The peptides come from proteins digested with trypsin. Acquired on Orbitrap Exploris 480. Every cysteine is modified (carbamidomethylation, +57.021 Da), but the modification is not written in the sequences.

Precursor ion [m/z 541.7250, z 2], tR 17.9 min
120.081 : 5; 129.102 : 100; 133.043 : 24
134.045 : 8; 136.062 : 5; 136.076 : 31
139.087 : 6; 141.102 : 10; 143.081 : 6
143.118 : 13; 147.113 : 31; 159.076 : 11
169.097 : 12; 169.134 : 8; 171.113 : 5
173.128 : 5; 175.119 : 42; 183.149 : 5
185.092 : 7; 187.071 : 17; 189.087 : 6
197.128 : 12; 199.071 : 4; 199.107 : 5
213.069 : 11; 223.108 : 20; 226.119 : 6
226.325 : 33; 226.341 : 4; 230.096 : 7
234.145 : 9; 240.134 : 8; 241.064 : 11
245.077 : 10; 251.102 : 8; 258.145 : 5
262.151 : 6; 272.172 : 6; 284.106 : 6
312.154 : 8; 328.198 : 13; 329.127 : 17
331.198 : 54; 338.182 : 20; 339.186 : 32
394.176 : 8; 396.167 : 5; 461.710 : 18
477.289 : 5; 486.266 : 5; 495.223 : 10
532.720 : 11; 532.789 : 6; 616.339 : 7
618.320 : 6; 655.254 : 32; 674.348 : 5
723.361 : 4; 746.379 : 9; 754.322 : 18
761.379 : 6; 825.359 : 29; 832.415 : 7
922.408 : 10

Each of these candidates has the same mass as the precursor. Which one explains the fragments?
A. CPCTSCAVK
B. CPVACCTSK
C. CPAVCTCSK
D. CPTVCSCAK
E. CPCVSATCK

CPAVCTCSK, choice C. Matching the b and y ions to the spectrum gives 4 for A, 7 for B, 10 for C, 4 for D and 4 for E.

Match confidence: 99%
Fragment annotation:
* 129.102 = y1-H2O
* 133.043 = a1
* 147.113 = y1
* 230.096 = a2
* 234.145 = y2
* 329.127 = b3
* 394.176 = y3
* 461.710 = y8(2+)
* 495.223 = y4
* 532.720 = prec-H2O(2+)
* 655.254 = y5
* 754.322 = y6
* 825.359 = y7
* 922.408 = y8